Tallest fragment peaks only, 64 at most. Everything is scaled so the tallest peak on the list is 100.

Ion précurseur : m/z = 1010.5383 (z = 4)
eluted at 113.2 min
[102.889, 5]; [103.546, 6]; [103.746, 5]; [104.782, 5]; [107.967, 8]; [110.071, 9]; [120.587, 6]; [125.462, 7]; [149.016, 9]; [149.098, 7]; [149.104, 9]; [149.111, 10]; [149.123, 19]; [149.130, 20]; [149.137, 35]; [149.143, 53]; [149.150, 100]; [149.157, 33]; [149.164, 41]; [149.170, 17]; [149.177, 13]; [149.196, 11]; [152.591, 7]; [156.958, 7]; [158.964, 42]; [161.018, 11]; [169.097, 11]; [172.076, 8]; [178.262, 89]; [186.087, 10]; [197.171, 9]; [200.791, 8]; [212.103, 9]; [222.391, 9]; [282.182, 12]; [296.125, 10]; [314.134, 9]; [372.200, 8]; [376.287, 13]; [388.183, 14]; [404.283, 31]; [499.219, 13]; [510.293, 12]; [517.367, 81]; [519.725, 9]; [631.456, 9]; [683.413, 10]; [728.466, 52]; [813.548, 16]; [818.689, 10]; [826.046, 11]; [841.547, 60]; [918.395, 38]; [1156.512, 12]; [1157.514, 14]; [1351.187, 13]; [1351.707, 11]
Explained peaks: 517.367 b2, 841.547 b5, 728.466 b4, 918.395 y7, 404.283 b1, 813.548 a5, 1157.514 y9 isotope, 499.219 int. PSEGQ, 376.287 a1, 1156.512 y9, 510.293 int. PALVE, 282.182 int. PAL, 296.125 int. PSE-H2O, 110.071 immonium H, 314.134 int. PSE
Call: [TMTpro]-VIPNLPSEGQPALVEIHSLETLLQHTPEQEEMR - 60% or something unlisted - 40%

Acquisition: This sample is of Mus musculus origin. The sample: material: heart. Enzymatic digestion was performed using trypsin. Spectra from Orbitrap Fusion Lumos, fragmentation method HCD.